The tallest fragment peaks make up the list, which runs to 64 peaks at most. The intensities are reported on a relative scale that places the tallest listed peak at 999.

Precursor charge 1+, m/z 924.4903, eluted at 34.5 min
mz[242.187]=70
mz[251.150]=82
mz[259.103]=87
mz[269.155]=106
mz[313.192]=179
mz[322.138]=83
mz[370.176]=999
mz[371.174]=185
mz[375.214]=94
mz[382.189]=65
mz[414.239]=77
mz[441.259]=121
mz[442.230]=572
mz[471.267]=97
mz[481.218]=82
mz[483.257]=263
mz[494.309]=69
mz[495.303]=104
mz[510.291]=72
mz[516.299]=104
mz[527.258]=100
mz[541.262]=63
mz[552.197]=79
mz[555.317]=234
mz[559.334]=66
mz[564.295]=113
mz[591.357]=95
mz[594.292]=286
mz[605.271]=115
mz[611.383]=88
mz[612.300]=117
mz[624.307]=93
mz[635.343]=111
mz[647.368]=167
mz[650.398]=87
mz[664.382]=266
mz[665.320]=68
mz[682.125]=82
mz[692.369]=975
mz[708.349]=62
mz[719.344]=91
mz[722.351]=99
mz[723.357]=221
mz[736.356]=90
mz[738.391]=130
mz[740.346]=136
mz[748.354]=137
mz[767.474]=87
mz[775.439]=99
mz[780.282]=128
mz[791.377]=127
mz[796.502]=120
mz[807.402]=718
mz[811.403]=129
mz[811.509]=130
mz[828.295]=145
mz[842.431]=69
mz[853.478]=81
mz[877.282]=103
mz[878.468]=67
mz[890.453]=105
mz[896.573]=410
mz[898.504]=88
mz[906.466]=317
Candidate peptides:
1. LAQEIHDV, 0.99
Mods: none
Chemical formula: C40H65N11O14
Theoretical neutral mass: 923.4712 Da
Precursor mass error: +12.7 ppm
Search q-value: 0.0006
Source protein: Centrosomal protein of 170 kDa protein B (CEP170B, Q9Y4F5)
Protein positions: 1340-1347
Organism: Homo sapiens
Measured neutral mass: 923.483 Da
Fragment matches:
ion	m/z
y3	370.176
y4	483.257
y5	612.300
y6	740.346
y7	811.403
b3	313.192
b4	442.230
b5	555.317
b6	692.369
b7	807.402
y5-18	594.292
y6-18	722.351
y6-17	723.357
a4	414.239
a6	664.382
parent-18	906.466
int. IH	251.150
y3 M+1	371.174

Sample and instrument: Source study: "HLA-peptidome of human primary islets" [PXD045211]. The sample derives from Homo sapiens. Sample details: material: pancreatic islets; clinical group: non-diabetic donor; treatment: none (untreated); extract: HLA class I-bound peptides (W6/32 immunoprecipitation). The workflow contained no protease digestion step. Run on timsTOF SCP.